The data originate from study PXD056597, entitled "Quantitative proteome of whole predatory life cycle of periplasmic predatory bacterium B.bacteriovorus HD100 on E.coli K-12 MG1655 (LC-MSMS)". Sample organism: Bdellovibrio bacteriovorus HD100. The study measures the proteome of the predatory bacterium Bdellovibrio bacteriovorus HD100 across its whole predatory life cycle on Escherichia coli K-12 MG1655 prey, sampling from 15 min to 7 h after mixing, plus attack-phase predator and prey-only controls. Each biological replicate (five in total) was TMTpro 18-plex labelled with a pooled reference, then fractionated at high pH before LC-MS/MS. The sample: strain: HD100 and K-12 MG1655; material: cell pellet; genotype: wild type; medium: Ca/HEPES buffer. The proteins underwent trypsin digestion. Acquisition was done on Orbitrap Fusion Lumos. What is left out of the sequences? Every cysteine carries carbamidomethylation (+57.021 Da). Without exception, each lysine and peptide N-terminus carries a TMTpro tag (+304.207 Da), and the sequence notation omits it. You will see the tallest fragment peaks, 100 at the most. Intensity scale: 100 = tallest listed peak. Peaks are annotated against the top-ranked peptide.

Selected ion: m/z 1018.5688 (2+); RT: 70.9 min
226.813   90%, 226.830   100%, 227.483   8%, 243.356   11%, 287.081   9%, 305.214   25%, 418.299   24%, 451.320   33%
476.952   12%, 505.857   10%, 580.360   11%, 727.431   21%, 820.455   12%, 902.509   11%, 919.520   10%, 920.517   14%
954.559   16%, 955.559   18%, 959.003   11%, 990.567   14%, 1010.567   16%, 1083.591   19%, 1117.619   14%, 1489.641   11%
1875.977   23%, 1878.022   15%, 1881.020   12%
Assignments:
y1 +K: 451.320
y2 +E: 580.360
y3 +F: 727.431
y5 +VQ: 954.559
y6 +Y: 1117.619
b1 +L: 418.299
b5: 820.455
b6 +V: 919.520
cleaved tag: 305.214
y5 iso1: 955.559
Rank 1: LSNNSVYVQFEK
Posterior probability: 0.99
Molecular formula: C80[13C]14H148N18[15N]4O27
Calculated mass: 2035.1235 Da
Share of listed intensity explained: 32%
Bonds covered: 7 of 11
Organism: Bdellovibrio bacteriovorus